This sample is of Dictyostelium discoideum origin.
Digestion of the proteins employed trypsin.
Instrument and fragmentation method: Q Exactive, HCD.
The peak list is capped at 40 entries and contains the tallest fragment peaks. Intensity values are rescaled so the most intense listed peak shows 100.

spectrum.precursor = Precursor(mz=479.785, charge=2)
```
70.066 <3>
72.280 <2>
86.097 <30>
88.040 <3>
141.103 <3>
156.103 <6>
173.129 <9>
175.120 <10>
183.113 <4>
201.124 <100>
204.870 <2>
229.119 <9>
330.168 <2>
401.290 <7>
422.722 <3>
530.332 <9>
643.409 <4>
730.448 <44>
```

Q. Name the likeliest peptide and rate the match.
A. DISLELLR [firm, 99%]

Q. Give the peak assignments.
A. a2 (201.124), y6 (730.448), immonium L/I (86.097), y1 (175.120), b2 (229.119), y4 (530.332), y3 (401.290), y5 (643.409), a1 (88.040), internal SLE (330.168)

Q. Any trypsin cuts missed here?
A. None present.

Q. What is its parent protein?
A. Probable UDP-glucose:glycoprotein glucosyltransferase A (ggtA, Q8T191), residues 830 to 837.

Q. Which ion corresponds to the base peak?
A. Ion a2 is the peak at m/z 201.124: the first 2 residues (DI), charge 1+, minus CO.